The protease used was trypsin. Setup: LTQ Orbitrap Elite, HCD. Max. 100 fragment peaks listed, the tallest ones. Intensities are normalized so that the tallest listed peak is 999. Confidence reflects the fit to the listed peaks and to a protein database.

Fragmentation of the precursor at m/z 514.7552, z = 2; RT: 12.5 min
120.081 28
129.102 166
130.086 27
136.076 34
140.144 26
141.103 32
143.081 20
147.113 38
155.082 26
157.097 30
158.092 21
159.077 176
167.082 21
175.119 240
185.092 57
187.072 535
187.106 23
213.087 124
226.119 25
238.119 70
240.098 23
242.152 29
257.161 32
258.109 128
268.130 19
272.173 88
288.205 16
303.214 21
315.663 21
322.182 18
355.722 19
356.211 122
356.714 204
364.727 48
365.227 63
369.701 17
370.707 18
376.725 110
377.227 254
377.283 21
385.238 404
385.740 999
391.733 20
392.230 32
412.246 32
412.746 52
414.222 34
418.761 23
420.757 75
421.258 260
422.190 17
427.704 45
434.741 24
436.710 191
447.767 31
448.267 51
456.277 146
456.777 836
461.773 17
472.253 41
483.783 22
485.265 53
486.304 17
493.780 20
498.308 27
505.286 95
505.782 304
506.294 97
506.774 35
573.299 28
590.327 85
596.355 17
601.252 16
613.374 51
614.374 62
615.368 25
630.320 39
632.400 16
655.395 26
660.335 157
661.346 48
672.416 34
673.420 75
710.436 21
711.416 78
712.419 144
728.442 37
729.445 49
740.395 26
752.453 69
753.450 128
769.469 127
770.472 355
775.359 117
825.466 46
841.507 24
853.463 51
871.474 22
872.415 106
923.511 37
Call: GVPDSTAEPR
ID confidence: 90%
Lower-ranked matches: none close
Modifications: none
Intensity explained: 14%
Backbone bonds with an ion: 7 of 9
Measured neutral mass: 1027.496 Da
Residues the ladder does not order: G1-V2, A7-E8
Ions assigned:
* 175.119 = y1
* 272.173 = y2
* 472.253 = y4
* 573.299 = y5
* 660.335 = y6
* 775.359 = y7
* 872.415 = y8
* 436.710 = y8^2
* 157.097 = b2
* 158.092 = y1-17
* 427.704 = y8-18^2
* 129.102 = a2